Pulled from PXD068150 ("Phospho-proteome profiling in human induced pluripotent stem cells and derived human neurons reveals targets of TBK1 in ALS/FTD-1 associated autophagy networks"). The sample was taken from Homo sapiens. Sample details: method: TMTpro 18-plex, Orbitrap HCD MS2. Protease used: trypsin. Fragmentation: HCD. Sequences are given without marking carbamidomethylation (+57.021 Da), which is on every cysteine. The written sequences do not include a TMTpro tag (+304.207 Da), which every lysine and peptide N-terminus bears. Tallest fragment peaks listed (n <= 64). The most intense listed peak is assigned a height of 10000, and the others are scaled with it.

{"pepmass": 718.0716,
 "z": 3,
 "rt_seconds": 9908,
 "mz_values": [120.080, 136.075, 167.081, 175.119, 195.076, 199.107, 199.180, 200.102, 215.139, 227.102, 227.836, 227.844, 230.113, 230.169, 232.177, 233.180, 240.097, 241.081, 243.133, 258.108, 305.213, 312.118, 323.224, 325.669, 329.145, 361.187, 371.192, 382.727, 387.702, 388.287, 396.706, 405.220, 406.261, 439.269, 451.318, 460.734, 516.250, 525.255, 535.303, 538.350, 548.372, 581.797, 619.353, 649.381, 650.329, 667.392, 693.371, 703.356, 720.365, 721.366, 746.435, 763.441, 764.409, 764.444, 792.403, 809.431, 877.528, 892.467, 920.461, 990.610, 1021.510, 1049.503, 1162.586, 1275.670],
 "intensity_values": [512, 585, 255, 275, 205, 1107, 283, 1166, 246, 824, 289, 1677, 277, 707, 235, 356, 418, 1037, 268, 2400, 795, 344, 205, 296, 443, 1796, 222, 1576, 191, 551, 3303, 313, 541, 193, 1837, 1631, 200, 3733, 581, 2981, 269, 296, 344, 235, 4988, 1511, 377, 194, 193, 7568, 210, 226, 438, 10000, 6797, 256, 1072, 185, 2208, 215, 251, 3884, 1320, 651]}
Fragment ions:
- y1, 451.318
- y2, 538.350
- y3, 667.392
- y4, 764.444
- y4++, 382.727
- y5, 877.528
- y5++, 439.269
- y6, 990.610
- b1, 406.261
- b2, 535.303
- b3, 650.329
- b4, 721.366
- b5, 792.403
- b6, 920.461
- b7, 1049.503
- b8, 1162.586
- b9, 1275.670
- y3-H2O, 649.381
- y4-H2O, 746.435
- b4-H2O, 703.356
- a4, 693.371
- a5, 764.409
- a6, 892.467
- a7, 1021.510
- internal PE-CO, 199.107
- internal AQ, 200.102
- internal EL-CO, 215.139
- internal PE, 227.102
- internal QE-CO, 230.113
- internal QE-H2O, 240.097
- internal EL, 243.133
- internal QE, 258.108
- internal AQE, 329.145
- internal QEL, 371.192
- whole tag, 305.213
Sequences that fit:
1) TEDAAQELLLPESK (prob. 0.99)
Modifications: only the fixed ones; Molecular formula: C82[13C]14H160N18[15N]4O32; Calculated mass: 2151.1920 Da; Bond coverage: 13 of 13; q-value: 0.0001; Species: Homo sapiens; Stretches of unproven order: none